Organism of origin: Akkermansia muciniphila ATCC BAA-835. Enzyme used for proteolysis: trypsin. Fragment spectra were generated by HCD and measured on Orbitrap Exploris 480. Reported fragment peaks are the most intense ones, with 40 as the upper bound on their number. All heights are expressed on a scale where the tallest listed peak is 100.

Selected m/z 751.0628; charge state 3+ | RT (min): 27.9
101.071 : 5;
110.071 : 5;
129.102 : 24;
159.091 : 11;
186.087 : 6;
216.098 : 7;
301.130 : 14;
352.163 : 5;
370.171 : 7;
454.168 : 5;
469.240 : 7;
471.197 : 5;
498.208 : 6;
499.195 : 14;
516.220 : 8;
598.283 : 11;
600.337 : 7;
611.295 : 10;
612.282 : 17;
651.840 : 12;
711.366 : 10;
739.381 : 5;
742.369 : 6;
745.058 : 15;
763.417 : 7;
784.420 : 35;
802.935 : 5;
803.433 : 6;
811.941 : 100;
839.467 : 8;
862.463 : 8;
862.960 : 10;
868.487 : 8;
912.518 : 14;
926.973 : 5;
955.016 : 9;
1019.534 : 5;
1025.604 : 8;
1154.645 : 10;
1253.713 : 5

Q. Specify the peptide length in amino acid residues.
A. 21 residues.

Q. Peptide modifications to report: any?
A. None to report.

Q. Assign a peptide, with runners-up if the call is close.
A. QSWNIPGGSAVEIKPSPVQEK
ID confidence: 99%
Alternatives: none

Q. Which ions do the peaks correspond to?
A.
101.071: a1
129.102: y1-H2O
159.091: immonium W
216.098: b2
301.130: internal-WN
370.171: internal-PGGSA
469.240: internal-PGGSAV
498.208: b4-H2O
499.195: b4-NH3
516.220: b4
600.337: y5
611.295: b5-H2O
612.282: b5-NH3
745.058: prec-H2O(3+)
763.417: y15(2+)
784.420: y7
802.935: y16-H2O(2+)
803.433: y16-NH3(2+)
811.941: y16(2+)
868.487: y17(2+)
912.518: y8
1025.604: y9
1154.645: y10
1253.713: y11

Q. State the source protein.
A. Sialate O-acetylesterase domain-containing protein (Amuc_0837, B2UQD5), residues 403 to 423.